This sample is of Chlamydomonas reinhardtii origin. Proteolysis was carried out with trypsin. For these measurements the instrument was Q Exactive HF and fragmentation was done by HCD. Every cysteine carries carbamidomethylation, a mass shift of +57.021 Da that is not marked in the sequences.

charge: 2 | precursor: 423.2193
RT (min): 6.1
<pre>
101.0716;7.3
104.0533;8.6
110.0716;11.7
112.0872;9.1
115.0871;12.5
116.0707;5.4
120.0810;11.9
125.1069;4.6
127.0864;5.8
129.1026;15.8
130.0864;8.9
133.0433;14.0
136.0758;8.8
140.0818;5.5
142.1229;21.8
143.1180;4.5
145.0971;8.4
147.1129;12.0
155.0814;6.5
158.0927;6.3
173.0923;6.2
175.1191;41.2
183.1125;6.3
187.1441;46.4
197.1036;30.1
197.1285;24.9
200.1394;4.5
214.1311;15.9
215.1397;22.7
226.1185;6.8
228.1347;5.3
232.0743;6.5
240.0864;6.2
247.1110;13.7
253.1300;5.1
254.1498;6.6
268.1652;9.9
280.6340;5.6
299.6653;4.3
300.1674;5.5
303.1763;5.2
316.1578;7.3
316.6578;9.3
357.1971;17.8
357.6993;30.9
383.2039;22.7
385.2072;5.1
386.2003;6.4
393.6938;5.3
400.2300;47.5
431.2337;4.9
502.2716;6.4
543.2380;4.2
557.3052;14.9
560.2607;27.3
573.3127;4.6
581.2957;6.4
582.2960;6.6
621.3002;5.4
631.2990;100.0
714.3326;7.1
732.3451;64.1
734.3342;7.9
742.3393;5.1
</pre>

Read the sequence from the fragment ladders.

Precursor m/z = 423.2193, charge = 2+, neutral mass = 844.424 Da.

y series, C-terminal end first, starting from the mass of water plus a proton (19.018):
y1 175.1191: +156.1013 = R
y2 303.1763: +128.0572 = Q
y3 400.2300: +97.0537 = P
y4 560.2607: +160.0307 = C(+57.02)
y5 631.2990: +71.0383 = A
y6 732.3451: +101.0461 = T
From: last y ion; to: whole peptide (MH+); difference: 113.09 = L/I

With a calculated mass of 844.423 Da, ITACPQR is the matched peptide. The steps do not tell L from I, so the letters chosen there are not shown by the ladders.

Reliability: 0.99
Peak assignments:
101.0716  Imm-Q
112.0872  Imm-R-NH3
133.0433  Imm-C(cam)
145.0971  internal TA-CO
155.0814  internal TA-H2O
158.0927  y1-NH3
173.0923  internal TA
175.1191  y1
187.1441  a2
197.1285  b2-H2O
215.1397  b2
226.1185  internal PQ
232.0743  internal AC
268.1652  b3-H2O
280.6340  y4++
303.1763  y2
383.2039  y3-NH3
400.2300  y3
543.2380  y4-NH3
560.2607  y4
631.2990  y5
714.3326  y6-H2O
732.3451  y6